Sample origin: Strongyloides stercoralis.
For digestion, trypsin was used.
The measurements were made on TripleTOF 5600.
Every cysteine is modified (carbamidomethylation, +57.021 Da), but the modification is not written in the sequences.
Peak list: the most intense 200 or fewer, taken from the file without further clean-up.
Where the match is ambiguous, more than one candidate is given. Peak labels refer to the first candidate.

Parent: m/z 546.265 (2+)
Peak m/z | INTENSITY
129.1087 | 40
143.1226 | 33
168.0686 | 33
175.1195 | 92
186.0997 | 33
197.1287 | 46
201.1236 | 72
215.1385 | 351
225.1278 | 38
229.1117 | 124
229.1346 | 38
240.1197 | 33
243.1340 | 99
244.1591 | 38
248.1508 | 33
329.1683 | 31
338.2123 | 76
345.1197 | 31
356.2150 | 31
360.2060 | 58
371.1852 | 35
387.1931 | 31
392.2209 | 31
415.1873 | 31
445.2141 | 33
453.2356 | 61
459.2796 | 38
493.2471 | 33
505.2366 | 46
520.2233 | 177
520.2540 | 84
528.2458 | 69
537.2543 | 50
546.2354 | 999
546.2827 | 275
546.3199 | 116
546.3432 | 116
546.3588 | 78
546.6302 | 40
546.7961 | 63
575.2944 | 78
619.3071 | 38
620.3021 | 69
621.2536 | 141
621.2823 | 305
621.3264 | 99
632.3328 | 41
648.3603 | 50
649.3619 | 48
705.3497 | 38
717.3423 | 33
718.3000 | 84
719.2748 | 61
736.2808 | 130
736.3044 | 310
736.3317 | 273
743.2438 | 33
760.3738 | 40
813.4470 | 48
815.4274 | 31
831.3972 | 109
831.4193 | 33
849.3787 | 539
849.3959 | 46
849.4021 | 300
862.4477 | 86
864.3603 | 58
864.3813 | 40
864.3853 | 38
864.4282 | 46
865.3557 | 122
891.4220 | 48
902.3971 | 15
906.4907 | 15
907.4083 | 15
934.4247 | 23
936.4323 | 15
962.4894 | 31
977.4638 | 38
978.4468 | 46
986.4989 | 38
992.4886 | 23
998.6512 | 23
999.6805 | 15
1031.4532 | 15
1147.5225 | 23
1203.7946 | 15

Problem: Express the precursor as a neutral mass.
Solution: Using (m/z − 1.00728) × 2, the mass is 1090.515 Da.

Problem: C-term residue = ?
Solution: The residue is arginine (R).

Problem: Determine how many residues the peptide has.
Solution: 9 amino acid residues.

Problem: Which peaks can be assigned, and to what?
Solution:
| m/z | ion |
|---|---|
| 215.1385 | a2 |
| 736.3044 | y6 |
| 621.2823 | y5 |
| 520.2233 | y4 |
| 243.1340 | b2 |
| 175.1195 | y1 |
| 718.3000 | y6-H2O |
| 338.2123 | b3-H2O |
| 453.2356 | b4-H2O |
| 719.2748 | y6-NH3 |
| 360.2060 | y3 |
| 537.2543 | precursor-H2O^2+ |
| 849.3959 | y7 |
| 225.1278 | b2-H2O |
| 229.1346 | y2-NH3 |
| 962.4894 | y8 |
| 356.2150 | b3 |

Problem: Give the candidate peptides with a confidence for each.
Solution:
#1 EILDTCNAR (prob. 99%)

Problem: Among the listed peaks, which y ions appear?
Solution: y1, y3, y4, y5, y6, y7 and y8.

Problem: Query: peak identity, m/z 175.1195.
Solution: m/z 175.1195 is labelled y1, which refers to the last residue (R), charge 1+.

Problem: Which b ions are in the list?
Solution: b2 and b3.

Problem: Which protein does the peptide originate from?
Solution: Cytochrome b-c1 complex subunit 6 (A0A0K0EI09), residues 27 to 35.